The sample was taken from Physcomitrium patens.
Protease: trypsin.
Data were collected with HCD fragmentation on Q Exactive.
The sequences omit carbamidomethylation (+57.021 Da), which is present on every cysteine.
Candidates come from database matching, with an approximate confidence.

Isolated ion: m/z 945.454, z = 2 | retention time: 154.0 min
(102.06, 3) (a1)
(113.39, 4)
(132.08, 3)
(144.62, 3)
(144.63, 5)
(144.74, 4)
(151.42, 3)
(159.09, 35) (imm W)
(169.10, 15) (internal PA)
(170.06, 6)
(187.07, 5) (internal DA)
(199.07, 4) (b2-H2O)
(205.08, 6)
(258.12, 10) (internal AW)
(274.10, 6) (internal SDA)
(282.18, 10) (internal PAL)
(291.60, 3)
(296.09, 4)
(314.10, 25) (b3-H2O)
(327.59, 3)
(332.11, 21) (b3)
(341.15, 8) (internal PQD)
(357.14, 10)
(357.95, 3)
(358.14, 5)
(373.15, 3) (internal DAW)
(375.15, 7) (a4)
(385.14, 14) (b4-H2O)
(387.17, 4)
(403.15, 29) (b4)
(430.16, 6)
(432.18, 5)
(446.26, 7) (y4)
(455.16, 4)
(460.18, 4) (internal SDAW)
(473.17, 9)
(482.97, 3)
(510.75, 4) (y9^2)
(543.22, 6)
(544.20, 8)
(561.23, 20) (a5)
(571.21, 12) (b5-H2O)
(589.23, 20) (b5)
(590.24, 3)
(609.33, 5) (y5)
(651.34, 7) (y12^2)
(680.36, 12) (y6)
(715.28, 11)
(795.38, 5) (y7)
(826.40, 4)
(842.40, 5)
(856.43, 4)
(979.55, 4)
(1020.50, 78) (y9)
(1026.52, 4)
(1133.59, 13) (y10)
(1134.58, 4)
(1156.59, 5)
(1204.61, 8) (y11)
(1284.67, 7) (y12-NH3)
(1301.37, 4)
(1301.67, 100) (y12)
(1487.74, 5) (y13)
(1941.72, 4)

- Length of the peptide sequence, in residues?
  17 residues long.

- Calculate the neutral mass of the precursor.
  1888.893 Da, the result of (m/z minus 1.00728) times 2.

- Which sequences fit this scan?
  * ESDAWPALPQDAYGLEK, probability 99%

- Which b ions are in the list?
  b3, b4 and b5.

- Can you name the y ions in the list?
  y4, y5, y6, y7, y9, y10, y11, y12 and y13.

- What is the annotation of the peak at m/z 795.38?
  m/z 795.38 = y7; the last 7 residues (DAYGLEK), charge 1+.

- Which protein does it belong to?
  NAD-dependent epimerase/dehydratase domain-containing protein (LOC112294838, A9SNN0), residues 162 to 178 (not unique: other genes encoding it, 2).